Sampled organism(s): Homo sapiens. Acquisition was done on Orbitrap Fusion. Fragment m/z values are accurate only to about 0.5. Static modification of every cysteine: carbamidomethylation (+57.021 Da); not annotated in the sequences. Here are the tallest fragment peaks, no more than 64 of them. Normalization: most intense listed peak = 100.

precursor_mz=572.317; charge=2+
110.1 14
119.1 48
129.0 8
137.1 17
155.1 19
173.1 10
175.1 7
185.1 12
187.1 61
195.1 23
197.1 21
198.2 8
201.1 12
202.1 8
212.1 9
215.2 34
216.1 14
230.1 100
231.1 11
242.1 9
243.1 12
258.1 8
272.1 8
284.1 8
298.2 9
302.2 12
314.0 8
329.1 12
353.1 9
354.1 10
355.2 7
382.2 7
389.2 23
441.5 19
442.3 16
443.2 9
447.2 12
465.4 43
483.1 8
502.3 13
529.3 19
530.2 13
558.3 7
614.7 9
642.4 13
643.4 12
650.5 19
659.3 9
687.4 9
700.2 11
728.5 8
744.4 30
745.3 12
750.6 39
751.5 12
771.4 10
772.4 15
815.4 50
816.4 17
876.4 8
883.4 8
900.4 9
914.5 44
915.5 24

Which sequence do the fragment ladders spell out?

Precursor record: m/z 572.317 | charge 2+ | neutral mass 1142.619 Da.

y series | from C-terminus | start H2O + H+ (19.018):
y? 155.1: +136.1 = a stretch that the mass alone does not identify
y? 302.2: +147.1 = F
y? 389.2: +87.0 = S
y? 502.3: +113.1 = L/I
y? 687.4: +185.1 = possibly A + N, or G + K/Q
y? 744.4: +57.0 = G
y? 815.4: +71.0 = A
y? 914.5: +99.1 = V
Last y ion to MH+: 229.1 = possibly D + N, or K/Q + T

Take a proton (1.007) as the start and read the b series from the N-terminus:
b2 230.1: +229.1 = possibly D + N, or K/Q + T
b3 329.1: +99.0 = V
b? 642.4: +313.3 = a stretch that the mass alone does not identify

Partial sequence: {229.1}VAG{185.1}LSF{136.1}. L stands for leucine or isoleucine, which have the same mass.

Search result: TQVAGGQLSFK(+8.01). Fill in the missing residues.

TQ weighs 229.106, for the gap of 229.1.
GQ weighs 185.080, for the gap of 185.1.
K(+8.01) weighs 136.109, for the gap of 136.1.
The whole peptide comes to 1142.618 Da, against 1142.619 measured.

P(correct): 0.99
Interpreted peaks: {"137.1": "y1-H2O", "155.1": "y1", "212.1": "b2-H2O", "230.1": "b2", "284.1": "y2-H2O", "302.2": "y2", "329.1": "b3", "382.2": "b4-H2O", "389.2": "y3", "502.3": "y4", "642.4": "b7", "687.4": "y6", "744.4": "y7", "745.3": "y7 iso1", "815.4": "y8", "816.4": "y8 iso1", "914.5": "y9", "915.5": "y9 iso1"}